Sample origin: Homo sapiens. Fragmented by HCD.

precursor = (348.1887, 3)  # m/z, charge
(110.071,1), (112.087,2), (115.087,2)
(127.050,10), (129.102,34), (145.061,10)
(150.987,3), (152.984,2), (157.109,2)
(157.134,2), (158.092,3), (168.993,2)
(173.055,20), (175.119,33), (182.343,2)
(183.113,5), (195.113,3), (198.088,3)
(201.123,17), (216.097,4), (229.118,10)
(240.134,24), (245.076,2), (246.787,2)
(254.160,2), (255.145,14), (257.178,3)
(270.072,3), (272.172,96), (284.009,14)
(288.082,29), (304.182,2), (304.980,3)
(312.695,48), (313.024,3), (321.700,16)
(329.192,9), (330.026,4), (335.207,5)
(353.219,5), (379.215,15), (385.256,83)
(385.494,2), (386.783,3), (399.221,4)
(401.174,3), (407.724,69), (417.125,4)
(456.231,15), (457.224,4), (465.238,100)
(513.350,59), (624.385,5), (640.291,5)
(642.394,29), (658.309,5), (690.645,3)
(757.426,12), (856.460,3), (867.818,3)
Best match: LDGDEKLPR
ID confidence: near certain, 99%
Mods: none | Elemental formula: C44H75N13O16 | Calculated monoisotopic mass: 1041.5455 Da | Error: -1.2 ppm | Intensity explained: 80% | Bonds covered: 8 of 8 | Protein: Killer cell lectin-like receptor subfamily G member 2 (KLRG2, A4D1S0) | Protein positions: 239-247 | Measured neutral mass: 1041.544 Da
Assigned peaks:
112.087: imm(R-NH3)
145.061: int. DG-CO
157.109: y1-H2O
158.092: y1-NH3
173.055: int. DG
175.119: y1
201.123: a2
229.118: b2
245.076: int. DE
254.160: y2-H2O
255.145: y2-NH3
257.178: y4 2+
272.172: y2
288.082: int. DGD
312.695: y5-H2O 2+
321.700: y5 2+
379.215: y6 2+
385.256: y3
407.724: y7 2+
417.125: int. DGDE
456.231: y8-H2O 2+
465.238: y8 2+
513.350: y4
624.385: y5-H2O
640.291: b6-H2O
642.394: y5
658.309: b6
757.426: y6